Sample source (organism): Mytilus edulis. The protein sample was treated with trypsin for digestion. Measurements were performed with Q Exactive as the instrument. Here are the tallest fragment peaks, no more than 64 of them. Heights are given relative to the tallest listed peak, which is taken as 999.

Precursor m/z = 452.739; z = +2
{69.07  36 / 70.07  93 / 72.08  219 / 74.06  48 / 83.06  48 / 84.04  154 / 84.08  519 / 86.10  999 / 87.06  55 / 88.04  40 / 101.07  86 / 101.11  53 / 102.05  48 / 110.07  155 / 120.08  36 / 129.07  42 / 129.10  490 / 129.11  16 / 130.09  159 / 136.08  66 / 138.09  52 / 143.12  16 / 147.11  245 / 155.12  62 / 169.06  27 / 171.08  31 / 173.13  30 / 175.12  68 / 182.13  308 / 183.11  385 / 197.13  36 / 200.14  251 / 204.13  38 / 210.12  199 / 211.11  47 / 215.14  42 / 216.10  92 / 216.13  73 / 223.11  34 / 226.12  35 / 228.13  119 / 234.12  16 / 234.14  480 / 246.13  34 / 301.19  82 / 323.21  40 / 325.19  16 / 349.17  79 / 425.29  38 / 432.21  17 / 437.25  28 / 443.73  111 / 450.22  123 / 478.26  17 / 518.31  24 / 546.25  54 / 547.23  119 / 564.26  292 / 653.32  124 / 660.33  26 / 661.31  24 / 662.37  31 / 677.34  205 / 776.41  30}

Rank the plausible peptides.
QVINTDSK
Posterior probability: 0.99

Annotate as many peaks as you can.
147.11 is y1, 234.14 is y2, 349.17 is y3, 450.22 is y4, 564.26 is y5, 677.34 is y6, 776.41 is y7, 228.13 is b2, 129.10 is y1-H2O, 130.09 is y1-NH3, 216.13 is y2-H2O, 432.21 is y4-H2O, 546.25 is y5-H2O, 547.23 is y5-NH3, 210.12 is b2-H2O, 211.11 is b2-NH3, 323.21 is b3-H2O, 437.25 is b4-H2O, 653.32 is b6-H2O, 101.07 is a1, 200.14 is a2, 443.73 is precursor-H2O 2+, 216.10 is internal NT, 72.08 is Imm-V, 74.06 is Imm-T, 84.04 is Imm-Q-NH3, 84.08 is Imm-K-NH3, 86.10 is Imm-L/I, 87.06 is Imm-N, 88.04 is Imm-D, 101.11 is Imm-K